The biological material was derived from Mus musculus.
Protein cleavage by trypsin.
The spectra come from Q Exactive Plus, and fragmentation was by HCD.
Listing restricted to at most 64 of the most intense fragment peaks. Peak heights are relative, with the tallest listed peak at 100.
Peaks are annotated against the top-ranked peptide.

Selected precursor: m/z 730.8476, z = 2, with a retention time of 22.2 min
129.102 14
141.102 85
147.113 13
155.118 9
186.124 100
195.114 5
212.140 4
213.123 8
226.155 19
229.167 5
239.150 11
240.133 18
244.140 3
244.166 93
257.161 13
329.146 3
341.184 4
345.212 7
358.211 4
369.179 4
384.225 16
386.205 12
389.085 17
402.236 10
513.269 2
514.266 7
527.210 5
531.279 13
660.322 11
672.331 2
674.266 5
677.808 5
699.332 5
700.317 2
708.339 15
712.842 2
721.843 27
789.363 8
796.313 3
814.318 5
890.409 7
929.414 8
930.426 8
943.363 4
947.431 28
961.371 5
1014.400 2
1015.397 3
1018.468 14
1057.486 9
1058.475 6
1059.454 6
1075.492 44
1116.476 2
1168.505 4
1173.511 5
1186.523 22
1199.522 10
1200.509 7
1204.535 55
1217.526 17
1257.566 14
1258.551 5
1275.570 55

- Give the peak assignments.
  147.113 y(1); 244.166 y(2); 345.212 y(3); 402.236 y(4); 531.279 y(5); 660.322 y(6); 789.363 y(7); 890.409 y(8); 947.431 y(9); 1018.468 y(10); 1075.492 y(11); 1204.535 y(12); 1275.570 y(13); 186.124 b(1); 257.161 b(2); 386.205 b(3); 514.266 b(5); 672.331 b(7); 930.426 b(9); 1059.454 b(10); 1116.476 b(11); 1217.526 b(12); 129.102 y(1)-H2O; 226.155 y(2)-H2O; 384.225 y(4)-H2O; 513.269 y(5)-H2O; 929.414 y(9)-H2O; 1057.486 y(11)-H2O; 1058.475 y(11)-NH3; 1186.523 y(12)-H2O; 1257.566 y(13)-H2O; 1258.551 y(13)-NH3; 239.150 b(2)-H2O; 240.133 b(2)-NH3; 369.179 b(3)-NH3; 1199.522 b(12)-H2O; 1200.509 b(12)-NH3; 229.167 a(2); 358.211 a(3); 721.843 p-H2O++; 329.146 AEGA internal

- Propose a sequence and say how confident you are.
  1. [Carbamidomethyl]-KAEGAGTEEEGTPK (85%)
2. K[Carbamidomethyl]AEGAGTEEEGTPK (5%)
Localization is not certain.

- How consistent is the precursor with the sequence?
  Error +1.1 ppm vs. calculated m/z 730.8468.

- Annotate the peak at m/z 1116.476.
  m/z 1116.476 is identified as b(11), representing the first 11 residues (KAEGAGTEEEG), charge 1+.